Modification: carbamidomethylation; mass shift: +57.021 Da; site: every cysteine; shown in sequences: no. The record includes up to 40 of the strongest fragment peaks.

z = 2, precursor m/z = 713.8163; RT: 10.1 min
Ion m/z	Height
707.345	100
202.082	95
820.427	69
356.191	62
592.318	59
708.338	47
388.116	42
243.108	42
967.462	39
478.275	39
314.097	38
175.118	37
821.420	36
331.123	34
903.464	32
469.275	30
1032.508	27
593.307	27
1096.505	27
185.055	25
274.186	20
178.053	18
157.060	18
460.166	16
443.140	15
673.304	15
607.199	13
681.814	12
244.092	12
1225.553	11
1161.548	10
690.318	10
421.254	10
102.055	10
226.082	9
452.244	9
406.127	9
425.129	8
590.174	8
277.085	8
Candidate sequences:
* SNEEM(ox)IDNGFVR, 99%
Elemental formula: C58H91N17O23S; Calculated mass: 1425.6194 Da; Backbone bonds with an ion: 10 of 11; Protein: V-type proton ATPase subunit H (vatH, Q8MML6); Protein positions: 280-291; Species: Dictyostelium discoideum; Neutral mass: 1425.618 Da
Labelled peaks: 175.118 y1, 274.186 y2, 421.254 y3, 478.275 y4, 592.318 y5, 707.345 y6, 820.427 y7, 967.462 y8, 1096.505 y9, 1225.553 y10, 202.082 b2, 331.123 b3, 460.166 b4, 607.199 b5, 690.318 y6-17, 903.464 y8-64, 1032.508 y9-64, 1161.548 y10-64, 185.055 b2-17, 314.097 b3-17, 443.140 b4-17, 590.174 b5-17, 681.814 precursor-64^2, 226.082 int NE-18, 244.092 int NE, 277.085 int EM(ox), 388.116 int EEM(ox)-18, 406.127 int EEM(ox), 102.055 imm(E)

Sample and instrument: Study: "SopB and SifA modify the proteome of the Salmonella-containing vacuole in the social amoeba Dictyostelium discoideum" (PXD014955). Organisms in this study: Dictyostelium discoideum and Salmonella enterica subsp. enterica serovar Typhimurium str. 14028S. Vacuole-enriched fractions run on NuPAGE 4-12% gel, each lane cut into 10 slices, reduced, alkylated, in-gel trypsin digestion, C18 desalting; nano-LC (EASY-nLC 1000, 15 cm C18, 30 min gradient) on Q Exactive Plus, DDA top-10 HCD. Sample details: fraction: gel slice 6. Protease used: trypsin. MS/MS fragmentation: HCD.